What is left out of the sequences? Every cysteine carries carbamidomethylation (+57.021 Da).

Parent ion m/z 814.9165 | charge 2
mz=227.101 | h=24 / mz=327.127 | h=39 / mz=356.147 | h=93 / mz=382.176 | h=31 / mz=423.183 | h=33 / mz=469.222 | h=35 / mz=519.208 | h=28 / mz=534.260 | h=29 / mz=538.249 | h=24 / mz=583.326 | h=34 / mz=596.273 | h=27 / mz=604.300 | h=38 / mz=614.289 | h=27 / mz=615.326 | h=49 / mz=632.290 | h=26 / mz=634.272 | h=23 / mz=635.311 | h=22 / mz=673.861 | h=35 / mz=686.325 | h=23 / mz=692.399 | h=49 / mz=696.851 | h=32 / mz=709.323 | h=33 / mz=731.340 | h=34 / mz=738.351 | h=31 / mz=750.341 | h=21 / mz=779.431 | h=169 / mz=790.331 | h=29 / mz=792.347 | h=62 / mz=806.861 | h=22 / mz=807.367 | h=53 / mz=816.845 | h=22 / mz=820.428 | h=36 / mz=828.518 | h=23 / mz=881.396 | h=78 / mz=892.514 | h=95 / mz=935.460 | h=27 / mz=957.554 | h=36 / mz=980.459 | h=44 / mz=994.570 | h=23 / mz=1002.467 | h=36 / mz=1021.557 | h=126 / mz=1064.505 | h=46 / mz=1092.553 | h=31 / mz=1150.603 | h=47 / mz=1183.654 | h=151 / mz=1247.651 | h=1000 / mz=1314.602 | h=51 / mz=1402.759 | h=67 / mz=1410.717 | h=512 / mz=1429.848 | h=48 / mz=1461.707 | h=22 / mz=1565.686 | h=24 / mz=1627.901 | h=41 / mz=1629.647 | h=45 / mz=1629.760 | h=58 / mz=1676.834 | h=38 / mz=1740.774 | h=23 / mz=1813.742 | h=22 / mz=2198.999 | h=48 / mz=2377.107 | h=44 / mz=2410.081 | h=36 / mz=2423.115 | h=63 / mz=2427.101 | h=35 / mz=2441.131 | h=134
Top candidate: AFYPEEISSM(ox)VLVK
Reliability: 0.99
Lower-ranked matches: none in contention
Mods: oxidation on M10
Formula: C75H117N15O23S
Calculated monoisotopic mass: 1627.8167 Da
Precursor mass error: +1.0 ppm
Bond coverage: 7 of 13
Assigned peaks: 227.10 is int PE | 356.15 is int PEE | 382.18 is b(3) | 519.21 is int YPEE | 615.33 is y(11)-H2O(2+) | 692.40 is y(6) | 696.85 is y(12)-H2O(2+) | 779.43 is y(7) | 828.52 is y(8)-CH4SO | 892.51 is y(8) | 957.55 is y(9)-CH4SO | 1021.56 is y(9) | 1150.60 is y(10) | 1183.65 is y(11)-CH4SO | 1247.65 is y(11) | 1410.72 is y(12)

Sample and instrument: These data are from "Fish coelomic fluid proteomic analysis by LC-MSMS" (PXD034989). enzyme=trypsin. The measurements were made on timsTOF Pro.